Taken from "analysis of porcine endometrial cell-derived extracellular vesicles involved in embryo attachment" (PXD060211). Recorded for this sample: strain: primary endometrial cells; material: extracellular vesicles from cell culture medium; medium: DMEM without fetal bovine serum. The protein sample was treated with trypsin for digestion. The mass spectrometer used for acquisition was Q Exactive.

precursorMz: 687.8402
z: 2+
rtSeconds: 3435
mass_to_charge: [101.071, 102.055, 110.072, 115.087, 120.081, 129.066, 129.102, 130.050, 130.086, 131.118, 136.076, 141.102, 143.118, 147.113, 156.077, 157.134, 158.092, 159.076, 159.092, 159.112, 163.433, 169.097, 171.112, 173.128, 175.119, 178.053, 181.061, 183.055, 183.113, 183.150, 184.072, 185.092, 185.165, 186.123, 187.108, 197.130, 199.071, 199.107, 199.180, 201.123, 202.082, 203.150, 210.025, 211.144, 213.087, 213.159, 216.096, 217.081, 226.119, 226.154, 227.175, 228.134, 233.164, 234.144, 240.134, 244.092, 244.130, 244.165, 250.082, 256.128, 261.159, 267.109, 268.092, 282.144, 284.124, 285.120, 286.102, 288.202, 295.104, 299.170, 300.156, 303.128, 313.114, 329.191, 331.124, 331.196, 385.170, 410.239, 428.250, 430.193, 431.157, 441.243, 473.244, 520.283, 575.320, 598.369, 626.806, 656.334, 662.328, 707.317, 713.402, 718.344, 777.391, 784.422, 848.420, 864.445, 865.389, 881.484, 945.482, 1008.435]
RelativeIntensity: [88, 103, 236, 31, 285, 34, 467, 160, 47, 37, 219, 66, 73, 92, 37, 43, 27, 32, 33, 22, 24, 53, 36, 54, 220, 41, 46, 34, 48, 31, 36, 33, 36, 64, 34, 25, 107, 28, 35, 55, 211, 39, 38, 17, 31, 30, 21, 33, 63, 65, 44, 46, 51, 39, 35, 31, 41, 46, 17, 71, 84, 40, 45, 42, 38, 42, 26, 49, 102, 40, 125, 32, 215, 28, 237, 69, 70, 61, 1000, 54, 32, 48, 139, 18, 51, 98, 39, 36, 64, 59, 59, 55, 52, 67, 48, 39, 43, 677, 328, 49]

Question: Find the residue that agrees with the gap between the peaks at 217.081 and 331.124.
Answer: The separation is 114.043, consistent with asparagine (N) at residue mass 114.043.

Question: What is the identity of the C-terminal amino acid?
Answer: Arginine, written R.

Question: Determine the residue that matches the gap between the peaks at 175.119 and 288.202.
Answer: Subtraction gives 113.083, which matches the residue mass of leucine or isoleucine (L/I) (113.084).

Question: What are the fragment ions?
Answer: a1 (102.055), b1 (130.050), y1-17 (158.092), y1 (175.119), b2-18 (199.071), b2 (217.081), int(PAD) (284.124), y2 (288.202), a3 (303.128), b3-18 (313.114), b3 (331.124), b4 (430.193), int(PADM(ox)) (431.157), y8-64(2+) (441.243), y8(2+) (473.244), y5-64 (598.369), y6 (777.391), y8-64 (881.484), y8 (945.482)

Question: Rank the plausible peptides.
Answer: (ac)-SSNVPADM(ox)INLR, probability 99%

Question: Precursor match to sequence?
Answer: A theoretical m/z of 687.8377 puts the error at +3.6 ppm.